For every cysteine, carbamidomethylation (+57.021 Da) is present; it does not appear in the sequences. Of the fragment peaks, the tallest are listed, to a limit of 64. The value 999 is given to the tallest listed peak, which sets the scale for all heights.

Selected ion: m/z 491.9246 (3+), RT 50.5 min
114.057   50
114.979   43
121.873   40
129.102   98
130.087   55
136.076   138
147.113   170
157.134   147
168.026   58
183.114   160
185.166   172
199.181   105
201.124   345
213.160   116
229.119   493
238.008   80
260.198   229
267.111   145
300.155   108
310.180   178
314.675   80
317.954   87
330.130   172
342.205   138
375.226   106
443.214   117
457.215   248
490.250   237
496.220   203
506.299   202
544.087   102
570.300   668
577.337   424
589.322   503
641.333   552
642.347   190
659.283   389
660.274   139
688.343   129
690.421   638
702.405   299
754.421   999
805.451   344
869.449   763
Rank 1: EHTGAYLIVDDLK (high, 99%)
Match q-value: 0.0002
Marked peaks: {"129.102": "y1-H2O", "130.087": "y1-NH3", "136.076": "Imm-Y", "147.113": "y1", "260.198": "y2", "267.111": "b2", "330.130": "int VDD", "375.226": "y3", "443.214": "int IVDD", "490.250": "y4", "496.220": "b5", "589.322": "y5", "659.283": "b6", "702.405": "y6"}
Likely interfering peptide: LDLALM[Oxidation]YK, charge 2, m/z 491.77; its peaks: b2 229.119, y2 310.180, b3 342.205, y3 457.215, y4 570.300, y5 641.333, y6 754.421, y7 869.449

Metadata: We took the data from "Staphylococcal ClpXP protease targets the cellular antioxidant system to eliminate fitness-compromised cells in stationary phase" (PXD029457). Organism: Staphylococcus aureus. The proteins underwent trypsin digestion. Data were collected on Orbitrap Fusion Lumos.